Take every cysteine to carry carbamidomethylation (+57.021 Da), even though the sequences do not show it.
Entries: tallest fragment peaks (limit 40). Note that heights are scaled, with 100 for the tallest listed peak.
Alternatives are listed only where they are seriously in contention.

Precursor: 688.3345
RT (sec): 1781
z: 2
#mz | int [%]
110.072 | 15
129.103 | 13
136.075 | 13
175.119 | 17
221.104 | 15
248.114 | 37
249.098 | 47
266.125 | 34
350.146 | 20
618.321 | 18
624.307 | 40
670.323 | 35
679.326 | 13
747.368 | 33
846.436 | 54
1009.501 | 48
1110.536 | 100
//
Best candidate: QHTYVETENVR [0.99]
Theoretical neutral mass: 1374.6528 Da; Matched intensity: 89%; Cleavages seen: 7 of 10; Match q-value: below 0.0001; Source protein: Coatomer subunit delta (LOC101258202, A0A3Q7IEV2); Measured neutral mass: 1374.654 Da; Residues the ladder does not order: T7-V10
Ions assigned: 110.072 [immonium H] | 136.075 [immonium Y] | 175.119 [y1] | 248.114 [b2-H2O] | 249.098 [b2-NH3] | 266.125 [b2] | 350.146 [b3-NH3] | 618.321 [y5] | 624.307 [y10++] | 679.326 [prec-H2O++] | 747.368 [y6] | 846.436 [y7] | 1009.501 [y8] | 1110.536 [y9]

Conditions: Source organism: Solanum lycopersicum. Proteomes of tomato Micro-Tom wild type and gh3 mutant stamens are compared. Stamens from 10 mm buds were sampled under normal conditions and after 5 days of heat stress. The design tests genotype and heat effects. Conditions of this sample: strain: Micro-Tom; material: stamens from 10 mm floral buds. Proteolysis: trypsin. The instrument in this experiment was Q Exactive.